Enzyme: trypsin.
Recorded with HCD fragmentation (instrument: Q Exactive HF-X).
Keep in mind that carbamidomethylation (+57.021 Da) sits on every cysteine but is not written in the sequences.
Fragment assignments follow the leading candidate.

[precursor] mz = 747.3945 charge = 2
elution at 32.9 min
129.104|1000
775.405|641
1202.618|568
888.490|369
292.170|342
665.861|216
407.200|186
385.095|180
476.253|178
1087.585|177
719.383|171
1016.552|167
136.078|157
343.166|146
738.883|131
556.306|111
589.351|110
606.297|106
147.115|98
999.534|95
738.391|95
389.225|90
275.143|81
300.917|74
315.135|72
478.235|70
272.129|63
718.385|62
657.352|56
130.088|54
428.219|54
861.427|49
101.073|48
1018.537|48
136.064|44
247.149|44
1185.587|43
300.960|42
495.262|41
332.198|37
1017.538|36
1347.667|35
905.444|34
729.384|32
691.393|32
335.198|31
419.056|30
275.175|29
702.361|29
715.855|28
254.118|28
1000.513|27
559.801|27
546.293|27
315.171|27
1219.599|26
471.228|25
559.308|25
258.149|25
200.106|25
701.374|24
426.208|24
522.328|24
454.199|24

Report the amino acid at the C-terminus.
Lysine (K)

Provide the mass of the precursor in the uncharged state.
1492.774 Da, found by subtracting 1.00728 from the m/z and multiplying the difference by 2.

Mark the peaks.
147.12 y1 +K
275.18 y2 +Q
332.20 y3 +G
476.25 y5 +SG
718.39 y7 +EL
775.41 y8 +G
888.49 y9 +I
1016.55 y10 +Q
1087.59 y11 +A
1202.62 y12 +D
665.86 y13++ +K
292.17 b2 +YK
407.20 b3 +D
478.24 b4 +A
606.30 b5 +Q
719.38 b6 +I
905.44 b8 +GE
1018.54 b9 +L
1347.67 b13
129.10 y1-H2O
130.09 y1-NH3
258.15 y2-NH3
315.17 y3-NH3
1185.59 y12-NH3
657.35 y13-NH3++
275.14 b2-NH3
701.37 b6-H2O
702.36 b6-NH3
738.39 p-H2O++
738.88 p-NH3++
200.11 internal-AQ
315.14 internal-DAQ
428.22 internal-DAQI
101.07 immonium Q
136.08 immonium Y

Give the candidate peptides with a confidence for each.
  YKDAQIGELSGGQK (99%)